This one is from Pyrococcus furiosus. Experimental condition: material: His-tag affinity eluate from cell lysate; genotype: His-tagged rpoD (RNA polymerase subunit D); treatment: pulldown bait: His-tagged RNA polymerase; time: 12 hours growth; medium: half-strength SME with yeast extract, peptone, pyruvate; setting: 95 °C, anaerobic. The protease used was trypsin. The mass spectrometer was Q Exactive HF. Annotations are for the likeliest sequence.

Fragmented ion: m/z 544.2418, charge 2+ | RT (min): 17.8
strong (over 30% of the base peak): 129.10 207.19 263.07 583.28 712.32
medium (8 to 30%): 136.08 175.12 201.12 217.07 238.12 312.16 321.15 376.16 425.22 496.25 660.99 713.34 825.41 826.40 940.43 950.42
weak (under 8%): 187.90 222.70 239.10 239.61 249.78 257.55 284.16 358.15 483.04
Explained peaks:
* 175.12 = y1
* 425.22 = y3
* 496.25 = y4
* 583.28 = y5
* 712.32 = y6
* 825.41 = y7
* 940.43 = y8
* 263.07 = b2
* 376.16 = b3
* 321.15 = y2-NH3
* 312.16 = b3-CH4SO
* 358.15 = b3-H2O
* 136.08 = Imm-Y
Possible peptides:
1) M(ox)DLESASYR | 99%
Formula: C44H70N12O18S
Monoisotopic mass: 1086.4652 Da
Precursor error: +3.6 ppm
Cleavages seen: 7 of 8
Neutral mass: 1086.469 Da